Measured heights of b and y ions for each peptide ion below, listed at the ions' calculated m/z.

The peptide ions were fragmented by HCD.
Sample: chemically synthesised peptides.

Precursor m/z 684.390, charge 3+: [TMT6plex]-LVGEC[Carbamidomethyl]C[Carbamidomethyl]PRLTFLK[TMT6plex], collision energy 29
• (318.718,1) y3 2+
• (343.254,78) b1
• (376.276,57) y1
• (442.323,41) b2
• (489.360,35) y2
• (499.344,12) b3
• (552.361,27) y7 2+
• (601.305,26) b8 2+
• (628.387,51) b4
• (632.376,10) y8 2+
• (636.428,36) y3
• (657.847,4) b9 2+
• (708.370,4) b10 2+
• (712.391,58) y9 2+
• (737.476,49) y4
• (776.912,8) y10 2+
• (781.905,9) b11 2+
• (788.417,26) b5
• (805.423,61) y11 2+
• (838.447,13) b12 2+
• (850.560,33) y5
• (854.957,100) y12 2+
• (1045.501,2) b7
• (1103.714,1) y7
• (1552.818,7) y10
• (1609.839,2) y11

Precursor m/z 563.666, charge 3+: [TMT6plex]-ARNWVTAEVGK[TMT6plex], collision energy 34
• (217.152,2) y2 2+
• (229.158,7) b2 2+
• (266.686,5) y3 2+
• (286.179,13) b3 2+
• (376.276,12) y1
• (379.219,17) b4 2+
• (428.753,26) b5 2+
• (433.297,96) y2
• (479.277,35) b6 2+
• (514.796,26) b7 2+
• (532.366,59) y3
• (579.317,100) b8 2+
• (628.851,26) b9 2+
• (657.362,5) b10 2+
• (661.408,28) y4
• (694.896,1) y10 2+
• (732.445,25) y5
• (757.431,8) b4
• (833.493,24) y6
• (856.499,6) b5
• (932.561,3) y7
• (957.547,3) b6
• (1028.584,2) b7
• (1157.626,6) b8
• (1256.695,2) b9

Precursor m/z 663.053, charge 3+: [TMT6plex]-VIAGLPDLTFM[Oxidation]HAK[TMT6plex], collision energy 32
• (292.690,41) y3 2+
• (329.239,16) b1
• (366.207,19) y4 2+
• (376.276,41) y1
• (439.741,19) y5 2+
• (442.323,11) b2
• (447.313,68) y2
• (490.265,16) y6 2+
• (513.360,11) b3
• (546.807,32) y7 2+
• (570.381,22) b4
• (584.372,70) y3
• (652.847,16) y9 2+
• (683.465,100) b5
• (731.407,19) y4
• (737.900,3) y11 2+
• (770.923,8) b12 2+
• (773.418,5) y12 2+
• (806.442,5) b13 2+
• (829.961,5) y13 2+
• (878.476,11) y5
• (895.545,57) b7
• (979.523,5) y6
• (1008.629,14) b8
• (1109.677,14) b9
• (1256.745,5) b10
• (1304.687,5) y9
• (1403.781,5) b11

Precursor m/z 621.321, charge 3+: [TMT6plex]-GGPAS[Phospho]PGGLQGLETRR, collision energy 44
• (175.119,100) y1
• (216.638,14) y3 2+
• (281.159,5) y4 2+
• (287.192,15) b1
• (331.220,2) y2
• (344.213,67) b2
• (366.212,9) y6 2+
• (430.241,8) y7 2+
• (432.268,9) y3
• (441.266,10) b3
• (486.783,2) y8 2+
• (512.303,25) b4
• (515.294,2) y9 2+
• (543.804,3) y10 2+
• (561.310,4) y4
• (592.331,25) y11 2+
• (731.416,9) y6
• (859.474,5) y7
• (1086.601,5) y10

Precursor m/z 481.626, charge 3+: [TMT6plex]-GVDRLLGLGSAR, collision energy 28
• (175.119,53) y1
• (329.198,41) b4 2+
• (385.740,6) b5 2+
• (386.260,18) b2
• (390.210,35) y4
• (442.282,12) b6 2+
• (470.793,12) b7 2+
• (471.796,100) y9 2+
• (501.287,53) b3
• (503.294,18) y5
• (527.335,12) b8 2+
• (555.845,29) b9 2+
• (560.315,88) y6
• (599.361,65) b10 2+
• (634.880,65) b11 2+
• (657.388,6) b4
• (673.399,35) y7
• (786.483,29) y8

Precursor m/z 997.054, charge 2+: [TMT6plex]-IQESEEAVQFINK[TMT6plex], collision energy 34
• (343.254,91) b1
• (376.276,65) y1
• (471.313,52) b2
• (490.319,100) y2
• (600.355,54) b3
• (603.403,49) y3
• (687.387,21) b4
• (750.471,50) y4
• (816.430,32) b5
• (825.930,1) y12 2+
• (878.530,53) y5
• (945.473,53) b6
• (977.598,26) y6
• (1016.510,65) b7
• (1048.635,26) y7
• (1115.578,56) b8
• (1177.678,15) y8
• (1243.637,37) b9
• (1306.720,7) y9
• (1390.705,18) b10
• (1393.752,14) y10
• (1503.789,10) b11
• (1522.795,7) y11
• (1617.832,5) b12
• (1650.854,8) y12

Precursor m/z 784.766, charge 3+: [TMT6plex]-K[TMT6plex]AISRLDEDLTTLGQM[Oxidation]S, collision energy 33
• (253.085,94) y2
• (329.736,3) b2 2+
• (381.144,8) y3
• (438.165,12) y4
• (507.845,7) b5 2+
• (551.249,10) y5
• (587.428,5) b1
• (621.900,42) b7 2+
• (686.422,11) b8 2+
• (743.935,100) b9 2+
• (800.477,28) b10 2+
• (851.001,61) b11 2+
• (901.525,99) b12 2+
• (958.067,52) b13 2+
• (986.578,85) b14 2+
• (1050.607,59) b15 2+

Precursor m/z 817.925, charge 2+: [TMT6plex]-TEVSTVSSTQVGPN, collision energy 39
• (133.061,9) y1
• (230.114,100) y2
• (287.135,54) y3
• (331.218,6) b1
• (386.203,5) y4
• (460.260,25) b2
• (559.329,26) b3
• (646.361,22) b4
• (747.409,45) b5
• (846.477,33) b6
• (933.509,21) b7
• (1020.541,9) b8
• (1121.589,7) b9
• (1249.647,20) b10
• (1348.716,5) b11
• (1405.737,3) b12

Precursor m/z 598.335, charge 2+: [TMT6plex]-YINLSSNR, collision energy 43
• (175.119,100) y1
• (289.162,9) y2
• (376.194,7) y3
• (393.234,64) b1
• (463.226,13) y4
• (506.318,34) b2
• (576.310,8) y5
• (620.361,83) b3
• (690.353,19) y6
• (733.445,19) b4
• (803.437,23) y7
• (1021.552,12) b7

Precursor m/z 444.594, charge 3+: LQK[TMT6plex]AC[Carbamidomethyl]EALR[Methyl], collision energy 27
• (189.135,7) y1
• (242.150,20) b2
• (300.208,37) b3 2+
• (302.219,3) y2
• (331.668,5) y5 2+
• (335.726,4) b4 2+
• (367.187,2) y6 2+
• (373.256,12) y3
• (415.741,2) b5 2+
• (502.298,23) y4
• (545.816,100) y7 2+
• (599.408,2) b3
• (609.845,21) y8 2+
• (662.329,24) y5
• (733.366,23) y6

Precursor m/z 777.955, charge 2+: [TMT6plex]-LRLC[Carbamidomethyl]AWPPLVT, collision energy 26
• (219.134,4) y2
• (429.271,2) y4
• (515.297,10) b6 2+
• (526.324,50) y5
• (563.823,31) b7 2+
• (612.350,11) b8 2+
• (668.892,71) b9 2+
• (712.403,2) y6
• (718.426,100) b10 2+
• (772.470,2) b4
• (843.507,5) b5
• (1029.587,69) b6
• (1126.639,2) b7
• (1212.656,1) y10
• (1336.776,11) b9

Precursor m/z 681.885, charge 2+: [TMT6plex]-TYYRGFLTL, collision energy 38
• (132.102,25) y1
• (233.150,100) y2
• (331.218,46) b1
• (346.234,6) y3
• (407.226,61) b4 2+
• (435.248,2) y7 2+
• (435.737,17) b5 2+
• (494.281,40) b2
• (509.271,30) b6 2+
• (565.813,42) b7 2+
• (616.337,50) b8 2+
• (657.345,33) b3
• (706.425,6) y6
• (813.446,3) b4
• (869.488,10) y7
• (1017.536,5) b6
• (1032.551,26) y8
• (1130.620,5) b7
• (1231.667,1) b8

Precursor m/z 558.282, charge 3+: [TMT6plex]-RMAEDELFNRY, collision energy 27
• (182.081,4) y1
• (193.639,3) b1 2+
• (294.678,3) b3 2+
• (359.199,13) b4 2+
• (416.713,100) b5 2+
• (452.225,11) y3
• (481.234,34) b6 2+
• (537.776,36) b7 2+
• (599.294,37) y4
• (611.310,21) b8 2+
• (668.332,12) b9 2+
• (712.378,27) y5
• (841.420,57) y6
• (956.447,12) y7
• (961.461,2) b6
• (1156.527,3) y9